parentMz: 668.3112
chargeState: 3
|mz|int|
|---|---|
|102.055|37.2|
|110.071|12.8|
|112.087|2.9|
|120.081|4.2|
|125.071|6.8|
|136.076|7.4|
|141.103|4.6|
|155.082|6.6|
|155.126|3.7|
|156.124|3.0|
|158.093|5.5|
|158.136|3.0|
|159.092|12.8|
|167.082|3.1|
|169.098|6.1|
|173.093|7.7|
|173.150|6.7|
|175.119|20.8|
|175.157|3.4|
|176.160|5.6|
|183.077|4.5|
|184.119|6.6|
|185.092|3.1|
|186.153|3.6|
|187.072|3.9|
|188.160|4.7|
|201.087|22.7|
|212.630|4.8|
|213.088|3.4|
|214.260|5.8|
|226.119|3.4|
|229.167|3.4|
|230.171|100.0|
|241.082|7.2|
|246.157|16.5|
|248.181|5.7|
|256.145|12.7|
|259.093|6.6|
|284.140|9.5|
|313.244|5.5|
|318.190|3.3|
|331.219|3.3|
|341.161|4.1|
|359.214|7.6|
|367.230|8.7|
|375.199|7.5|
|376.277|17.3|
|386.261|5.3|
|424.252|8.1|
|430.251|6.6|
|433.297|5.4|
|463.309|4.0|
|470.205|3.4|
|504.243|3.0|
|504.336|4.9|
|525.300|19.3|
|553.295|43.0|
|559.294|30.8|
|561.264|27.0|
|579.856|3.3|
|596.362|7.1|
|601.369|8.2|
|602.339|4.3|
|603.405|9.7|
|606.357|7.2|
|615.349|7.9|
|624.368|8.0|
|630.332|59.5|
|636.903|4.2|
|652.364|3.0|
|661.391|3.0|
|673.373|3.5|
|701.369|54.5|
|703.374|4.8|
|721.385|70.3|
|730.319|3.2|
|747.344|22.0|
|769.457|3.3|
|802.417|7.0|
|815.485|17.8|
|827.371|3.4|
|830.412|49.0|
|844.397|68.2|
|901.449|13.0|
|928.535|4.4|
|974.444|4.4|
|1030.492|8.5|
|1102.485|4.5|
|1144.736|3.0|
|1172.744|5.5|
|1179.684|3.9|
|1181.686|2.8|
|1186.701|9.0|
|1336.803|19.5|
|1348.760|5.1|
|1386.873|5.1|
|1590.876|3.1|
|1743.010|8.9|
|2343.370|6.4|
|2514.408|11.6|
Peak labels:
ion	m/z
y1	175.119
y2	246.157
y3	375.199
y4	504.243
y5	561.264
y6	747.344
y7	844.397
y9	1102.485
b1	359.214
b2	430.251
b3	559.294
b4	630.332
b5	701.369
b6	830.412
b7	901.449
b8	1030.492
y1-NH3	158.093
y6-NH3	730.319
y7-NH3	827.371
a1	331.219
a4	602.339
a5	673.373
a6	802.417
internal-PWG	341.161
internal-EPWG	470.205
imm. E	102.055
imm. R-NH3	112.087
imm. W	159.092
intact tag	230.171
Top candidate: [TMT6plex]-EAEAAEAEEPWGEEAR (0.99)
PTMs: a TMT 6/10/11-plex tag on the N-terminus; Formula: C82[13C]4H128N21[15N]O33; Calculated monoisotopic mass: 2001.9119 Da; Precursor error: -0.0 ppm; Explained intensity: 51%; Backbone bonds with an ion: 15 of 15; From protein: Menin (MEN1, O00255); Residues: 461-476; Measured neutral mass: 2001.912 Da; Residues the ladder does not order: none

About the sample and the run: Material from Homo sapiens was analysed. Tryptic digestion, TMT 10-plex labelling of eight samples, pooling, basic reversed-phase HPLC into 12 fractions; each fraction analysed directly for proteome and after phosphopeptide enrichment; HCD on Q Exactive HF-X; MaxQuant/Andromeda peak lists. Recorded for this sample: strain: iPSC line with NKX2-1 GFP and SFTPC tdTomato reporters; material: iPSC-derived alveolar epithelial type 2 cells; genotype: doxycycline-inducible KRAS G12D in AAVS1; extract: whole proteome; tmt mix: doxycycline vs vehicle. Enzymatic digestion was performed using trypsin. MS/MS acquired on Q Exactive HF-X. Note that fragments of known charge are reported as if singly charged.